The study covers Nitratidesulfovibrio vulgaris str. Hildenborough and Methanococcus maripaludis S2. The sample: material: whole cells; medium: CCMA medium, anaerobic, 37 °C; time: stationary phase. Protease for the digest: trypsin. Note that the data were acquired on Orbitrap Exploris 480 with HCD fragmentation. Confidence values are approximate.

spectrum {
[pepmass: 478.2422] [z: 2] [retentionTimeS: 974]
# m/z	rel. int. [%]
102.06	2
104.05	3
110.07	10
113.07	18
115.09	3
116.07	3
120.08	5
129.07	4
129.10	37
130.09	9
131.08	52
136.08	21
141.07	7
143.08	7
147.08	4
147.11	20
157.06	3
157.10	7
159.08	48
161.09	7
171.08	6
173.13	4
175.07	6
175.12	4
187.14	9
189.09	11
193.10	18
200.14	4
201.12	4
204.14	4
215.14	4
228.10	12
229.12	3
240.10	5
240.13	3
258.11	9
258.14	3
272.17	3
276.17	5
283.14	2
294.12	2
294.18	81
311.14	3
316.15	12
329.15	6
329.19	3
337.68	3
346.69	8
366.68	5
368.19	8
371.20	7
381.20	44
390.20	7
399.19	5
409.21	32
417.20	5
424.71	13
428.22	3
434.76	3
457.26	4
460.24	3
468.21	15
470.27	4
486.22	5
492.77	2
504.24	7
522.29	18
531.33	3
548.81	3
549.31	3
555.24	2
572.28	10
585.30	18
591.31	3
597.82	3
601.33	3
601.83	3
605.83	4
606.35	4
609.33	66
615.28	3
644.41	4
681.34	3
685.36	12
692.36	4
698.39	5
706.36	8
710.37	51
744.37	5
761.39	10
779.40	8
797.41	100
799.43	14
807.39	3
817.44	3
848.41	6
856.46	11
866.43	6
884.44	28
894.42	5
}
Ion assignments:
y1+ +K	147.11
y2+ +F	294.18
y3+ +D	409.21
y4+ +I	522.29
y5+ +S	609.33
y6+ +T	710.37
y7+ +S	797.41
y8+ +S	884.44
b2+ +AS	159.08
y1-H2O+	129.10
y1-NH3+	130.09
y2-H2O+	276.17
y5-H2O+	591.31
y6-H2O++	346.69
y7-H2O+	779.40
y7-H2O++	390.20
y8-H2O+	866.43
b2-H2O+	141.07
b3-H2O+	228.10
b4-H2O+	329.15
a2+	131.08
int(SS-CO)	147.08
int(SS-H2O)	157.06
int(ST-CO)	161.09
int(ST-H2O)	171.08
int(SI-CO)	173.13
int(SS)	175.07
int(ST)	189.09
int(SI)	201.12
int(ID)	229.12
int(SID)	316.15
int(TSID)	417.20
F immonium	120.08
Candidates, best first:
1) ASSTSIDFK	firm, 99%
Mods: none; Monoisotopic mass: 954.4658 Da; Error: +4.2 ppm